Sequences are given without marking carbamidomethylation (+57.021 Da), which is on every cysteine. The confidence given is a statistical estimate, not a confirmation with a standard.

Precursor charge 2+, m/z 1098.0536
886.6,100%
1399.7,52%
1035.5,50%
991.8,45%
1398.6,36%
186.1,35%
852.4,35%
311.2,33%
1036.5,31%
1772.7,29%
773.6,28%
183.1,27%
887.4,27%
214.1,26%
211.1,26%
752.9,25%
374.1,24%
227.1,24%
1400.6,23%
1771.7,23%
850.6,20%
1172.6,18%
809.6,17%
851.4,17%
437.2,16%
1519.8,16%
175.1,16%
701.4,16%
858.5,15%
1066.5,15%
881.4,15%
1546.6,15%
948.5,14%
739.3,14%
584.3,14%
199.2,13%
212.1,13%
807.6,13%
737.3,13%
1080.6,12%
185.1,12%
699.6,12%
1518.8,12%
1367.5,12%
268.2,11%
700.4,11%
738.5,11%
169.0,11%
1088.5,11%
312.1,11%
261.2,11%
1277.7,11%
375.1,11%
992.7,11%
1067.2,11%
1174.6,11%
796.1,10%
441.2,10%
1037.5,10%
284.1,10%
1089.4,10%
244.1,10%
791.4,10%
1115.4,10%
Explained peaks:
y(2) +LK(+8.01)	268.2
y(6)	791.4
y(8) +PF	1035.5
y(9) +H	1172.6
y(11) +PE	1398.6
y(12)²⁺ +F	773.6
y(14) +PE	1771.7
y(14)²⁺	886.6
y(16)²⁺ +PL	991.8
b(2) +NV	214.1
b(3) +P	311.2
b(15)-H2O	1772.7
a(2)	186.1
y(8) isotope	1036.5
Sequences that fit:
1. NVPLPEFPEHPFQEEHLK(+8.01) | 0.99
Molecular formula: C96[13C]6H147N23[15N]2O29
Explained intensity: 38%
Protein: Insulin-degrading enzyme (IDE, P14735)
Location: 282-299
Neutral mass: 2194.093 Da
Stretches of unproven order: N1-V2, P5-E6, P8-E9, P11-F12, Q13-H16, L17-K18

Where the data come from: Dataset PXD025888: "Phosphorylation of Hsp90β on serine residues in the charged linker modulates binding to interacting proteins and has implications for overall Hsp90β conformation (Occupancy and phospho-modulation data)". Material from Homo sapiens was analysed. The spectra were recorded on Orbitrap Fusion. Expect fragment mass errors of up to 0.5 m/z.